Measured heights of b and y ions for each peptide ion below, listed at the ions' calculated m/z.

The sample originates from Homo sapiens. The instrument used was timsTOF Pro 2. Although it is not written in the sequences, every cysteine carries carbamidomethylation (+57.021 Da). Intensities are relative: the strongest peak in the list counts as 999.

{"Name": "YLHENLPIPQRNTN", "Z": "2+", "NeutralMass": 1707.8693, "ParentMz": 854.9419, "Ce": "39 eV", "ms2": {"414.214": [391, "b3"],"543.256": [999, "b4"],"632.311": [466, "y5"],"729.364": [594, "y6"],"770.383": [587, "b6"],"842.448": [324, "y7"],"939.501": [911, "y8"],"980.520": [594, "b8"],"1052.585": [439, "y9"],"1077.573": [236, "b9"],"1166.628": [304, "y10"],"1205.631": [398, "b10"],"1295.670": [601, "y11"]}}

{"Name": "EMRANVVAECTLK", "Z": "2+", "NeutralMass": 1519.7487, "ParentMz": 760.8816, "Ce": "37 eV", "ms2": {"417.191": [808, "b3"],"521.275": [924, "y4"],"650.318": [999, "y5"],"721.355": [797, "y6"],"800.408": [893, "b7"],"820.423": [595, "y7"],"871.445": [457, "b8"],"1000.488": [436, "b9"],"1160.519": [808, "b10"],"1261.566": [531, "b11"]}}

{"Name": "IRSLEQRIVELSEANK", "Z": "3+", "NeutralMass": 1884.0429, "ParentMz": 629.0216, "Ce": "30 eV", "ms2": {"442.259": [999, "b7^2"],"599.351": [591, "b5"],"612.857": [329, "b10^2"],"669.399": [639, "b11^2"],"777.436": [396, "b13^2"],"790.394": [341, "y7"],"808.436": [451, "y14^2"],"812.954": [944, "b14^2"],"869.976": [390, "b15^2"],"1002.547": [414, "y9"]}}

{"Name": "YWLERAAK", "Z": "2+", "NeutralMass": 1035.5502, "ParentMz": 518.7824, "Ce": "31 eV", "ms2": {"350.150": [64, "b2"],"445.288": [90, "y4"],"463.234": [47, "b3"],"574.331": [178, "y5"],"687.415": [999, "y6"],"748.378": [94, "b5"],"819.415": [110, "b6"],"873.494": [174, "y7"],"890.452": [247, "b7"]}}

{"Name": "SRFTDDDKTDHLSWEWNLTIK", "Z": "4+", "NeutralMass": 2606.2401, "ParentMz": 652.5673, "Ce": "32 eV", "ms2": {"244.140": [290, "b2"],"260.197": [370, "y2"],"294.689": [410, "y5^2"],"361.245": [444, "y3"],"387.729": [450, "y6^2"],"452.250": [237, "y7^2"],"474.329": [179, "y4"],"492.257": [460, "b4"],"545.290": [336, "y8^2"],"588.372": [586, "y5"],"591.257": [349, "b10^2"],"607.283": [287, "b5"],"659.787": [999, "b11^2"],"716.329": [65, "b12^2"],"722.310": [404, "b6"],"759.845": [385, "b13^2"],"774.451": [820, "y6"],"821.915": [287, "y13^2"],"837.337": [278, "b7"],"852.884": [318, "b14^2"],"885.962": [28, "y14^2"],"903.493": [756, "y7"],"917.406": [490, "b15^2"],"943.476": [407, "y15^2"],"965.432": [351, "b8"],"1000.989": [262, "y16^2"],"1010.445": [293, "b16^2"],"1067.467": [392, "b17^2"],"1089.573": [333, "y8"],"1176.605": [188, "y9"],"1181.507": [213, "b10"],"1289.689": [222, "y10"],"1318.566": [188, "b11"]}}

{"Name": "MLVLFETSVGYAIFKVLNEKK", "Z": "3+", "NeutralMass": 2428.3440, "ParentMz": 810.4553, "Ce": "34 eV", "ms2": {"245.132": [575, "b2"],"344.200": [589, "b3"],"457.284": [978, "b4"],"631.377": [460, "y5"],"798.461": [999, "y14^2"],"848.985": [460, "y15^2"],"913.507": [201, "y16^2"],"987.041": [740, "y17^2"],"1043.583": [65, "y18^2"],"1077.565": [129, "b10"],"1093.117": [65, "y19^2"],"1118.693": [352, "y9"],"1149.659": [446, "y20^2"]}}

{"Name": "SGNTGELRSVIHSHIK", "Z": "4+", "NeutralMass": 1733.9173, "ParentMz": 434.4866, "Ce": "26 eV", "ms2": {"260.197": [539, "y2"],"397.256": [222, "y3"],"408.204": [230, "b8^2"],"484.288": [642, "y4"],"595.362": [658, "y10^2"],"621.347": [412, "y5"],"659.883": [634, "y11^2"],"688.394": [999, "y12^2"],"738.918": [611, "y13^2"]}}

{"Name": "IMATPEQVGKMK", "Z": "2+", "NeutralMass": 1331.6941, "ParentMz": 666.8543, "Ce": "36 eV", "ms2": {"245.132": [834, "b2"],"278.153": [472, "y2"],"316.169": [999, "b3"],"417.217": [355, "b4"],"463.270": [975, "y4"],"514.269": [159, "b5"],"562.338": [165, "y5"],"690.397": [141, "y6"],"819.439": [441, "y7"],"870.439": [552, "b8"],"916.492": [521, "y8"],"927.460": [919, "b9"],"1017.540": [993, "y9"],"1055.555": [411, "b10"],"1088.577": [877, "y10"],"1219.617": [313, "y11"]}}

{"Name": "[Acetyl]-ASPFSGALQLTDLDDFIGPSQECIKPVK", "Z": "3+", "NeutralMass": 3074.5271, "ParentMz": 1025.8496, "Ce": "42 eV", "ms2": {"343.234": [623, "y3"],"445.208": [738, "b4"],"471.329": [804, "y4"],"532.240": [603, "b5"],"584.413": [416, "y5"],"621.829": [268, "y11^2"],"660.299": [623, "b7"],"678.371": [784, "y12^2"],"866.932": [744, "y15^2"],"923.474": [543, "y16^2"],"1014.525": [617, "b10"],"1031.512": [999, "y18^2"],"1088.054": [778, "y19^2"],"1088.577": [342, "y9"],"1115.573": [141, "b11"],"1152.083": [724, "y20^2"],"1208.625": [335, "y21^2"],"1242.651": [161, "y11"],"1272.654": [597, "y23^2"],"1355.735": [101, "y12"],"1389.705": [329, "y25^2"],"1438.231": [261, "y26^2"]}}

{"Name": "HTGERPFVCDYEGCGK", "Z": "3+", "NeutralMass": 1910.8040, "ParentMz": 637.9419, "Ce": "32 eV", "ms2": {"239.114": [516, "b2"],"364.165": [619, "y3"],"421.186": [567, "y4"],"425.178": [387, "b4"],"462.738": [716, "b8^2"],"550.229": [541, "y5"],"600.267": [793, "b10^2"],"713.292": [464, "y6"],"744.324": [741, "y12^2"],"746.320": [477, "b12^2"],"774.830": [490, "b13^2"],"837.356": [902, "y14^2"],"854.846": [999, "b14^2"],"887.880": [535, "y15^2"],"988.350": [213, "y8"]}}

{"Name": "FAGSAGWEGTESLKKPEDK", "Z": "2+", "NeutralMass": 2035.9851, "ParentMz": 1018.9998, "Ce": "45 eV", "ms2": {"434.203": [999, "b5"],"488.235": [937, "y4"],"616.330": [752, "y5"],"806.347": [587, "b8"],"964.416": [783, "b10"],"1073.584": [546, "y9"],"1549.765": [371, "b15"]}}

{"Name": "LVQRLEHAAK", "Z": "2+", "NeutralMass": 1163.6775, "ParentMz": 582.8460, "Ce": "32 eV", "ms2": {"289.187": [845, "y3"],"497.319": [796, "b4"],"555.289": [999, "y5"],"668.373": [804, "y6"],"739.446": [894, "b6"],"824.474": [601, "y7"],"876.505": [577, "b7"],"947.542": [747, "b8"],"952.532": [81, "y8"],"1018.579": [755, "b9"]}}

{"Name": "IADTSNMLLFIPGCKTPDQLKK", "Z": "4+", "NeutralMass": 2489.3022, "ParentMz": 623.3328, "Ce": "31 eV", "ms2": {"275.208": [967, "y2"],"587.816": [991, "y10^2"],"602.278": [540, "b6"],"636.342": [910, "y11^2"],"728.430": [443, "y6"],"766.419": [999, "y13^2"],"822.961": [338, "y14^2"],"829.478": [427, "y7"],"846.403": [878, "b8"],"879.503": [758, "y15^2"],"959.487": [72, "b9"]}}